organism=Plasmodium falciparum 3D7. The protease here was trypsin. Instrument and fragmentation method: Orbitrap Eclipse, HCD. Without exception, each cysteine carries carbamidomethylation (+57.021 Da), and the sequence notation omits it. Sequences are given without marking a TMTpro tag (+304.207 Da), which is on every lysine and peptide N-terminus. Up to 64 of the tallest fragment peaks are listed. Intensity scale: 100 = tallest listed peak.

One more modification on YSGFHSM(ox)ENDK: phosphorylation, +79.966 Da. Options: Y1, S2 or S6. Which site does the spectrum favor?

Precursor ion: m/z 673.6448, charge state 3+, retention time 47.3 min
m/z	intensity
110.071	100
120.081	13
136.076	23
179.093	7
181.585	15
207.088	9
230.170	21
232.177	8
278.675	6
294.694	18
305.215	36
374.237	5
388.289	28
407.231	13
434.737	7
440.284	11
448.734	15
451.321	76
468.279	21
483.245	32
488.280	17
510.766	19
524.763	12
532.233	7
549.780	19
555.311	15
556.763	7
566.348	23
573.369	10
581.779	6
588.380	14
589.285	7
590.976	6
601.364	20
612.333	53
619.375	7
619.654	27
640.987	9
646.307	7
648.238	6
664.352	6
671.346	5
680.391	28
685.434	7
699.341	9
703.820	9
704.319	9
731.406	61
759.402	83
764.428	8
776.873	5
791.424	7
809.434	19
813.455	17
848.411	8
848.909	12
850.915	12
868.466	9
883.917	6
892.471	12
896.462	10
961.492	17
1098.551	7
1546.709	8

Ion evidence (b5++ at 448.734, b3+ at 612.333 and b4+ at 759.402) fits S6, not S2. The site that agrees with b1+ at 468.279, b3+ at 612.333 and b4+ at 759.402 is S6 and not Y1. Site = S6; peptide = YSGFHS(ph)M(ox)ENDK.

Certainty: 0.99
Fragment ions: 451.321 y1+, 566.348 y2+, 680.391 y3+, 809.434 y4+, 468.279 b1+, 555.311 b2+, 612.333 b3+, 759.402 b4+, 896.462 b5+, 448.734 b5++, 532.233 b6++, 791.424 y4-H2O+, 892.471 y5-CH4SO+, 581.779 y7-H3PO4++, 483.245 b6-H3PO4++, 556.763 b7-H3PO4++, 440.284 a1+, 731.406 a4+, 868.466 a5+, 640.987 prec-H3PO4+++, 110.071 imm(H), 120.081 imm(F), 136.076 imm(Y), 305.215 intact tag